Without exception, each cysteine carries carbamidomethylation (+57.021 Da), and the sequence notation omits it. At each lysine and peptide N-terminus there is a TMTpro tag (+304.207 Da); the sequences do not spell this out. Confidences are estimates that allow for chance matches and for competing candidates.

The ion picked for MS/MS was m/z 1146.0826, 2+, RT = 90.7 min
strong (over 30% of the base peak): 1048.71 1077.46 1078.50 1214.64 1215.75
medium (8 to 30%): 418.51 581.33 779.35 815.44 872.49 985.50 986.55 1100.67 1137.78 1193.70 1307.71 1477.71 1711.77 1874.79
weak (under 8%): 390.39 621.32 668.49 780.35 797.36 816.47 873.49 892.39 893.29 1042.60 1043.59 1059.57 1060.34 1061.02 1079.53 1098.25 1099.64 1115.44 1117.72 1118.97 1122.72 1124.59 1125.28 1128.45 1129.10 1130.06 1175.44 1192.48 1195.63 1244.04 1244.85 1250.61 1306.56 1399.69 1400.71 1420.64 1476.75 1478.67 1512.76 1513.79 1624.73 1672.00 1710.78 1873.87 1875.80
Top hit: IYSFGLGGN(+0.98)GQLGTGSTSNR
Chance of being right: 0.99
Modifications: deamidation on N9
Elemental formula: C92[13C]7H156N26[15N]2O34
Error: -0.3 ppm
Cleavages seen: 12 of 19
Source protein: Probable E3 ubiquitin-protein ligase HERC4 (HERC4, Q5GLZ8)
Fragment annotation: a1 (390.39), b2 (581.33), y6 (621.32), b3 (668.49), y8 (779.35), y8 isotope (780.35), b4-H2O (797.36), b4 (815.44), b4 isotope (816.47), b5 (872.49), b5 isotope (873.49), y9 (892.39), b6 (985.50), b6 isotope (986.55), b7 (1042.60), y11-H2O (1059.57), y11 (1077.46), b8 (1099.64), p-NH3 2+ (1137.78), y12-NH3 (1175.44), y12 (1192.48), b9 (1214.64), y14 (1306.56), b11 (1399.69), y16 (1476.75), b12 (1512.76), y19 (1873.87)

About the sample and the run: The sample was prepared from Homo sapiens. The enzyme used for digestion was trypsin. These are CID spectra acquired on Orbitrap Fusion Lumos. Fragment m/z values are accurate only to about 0.5.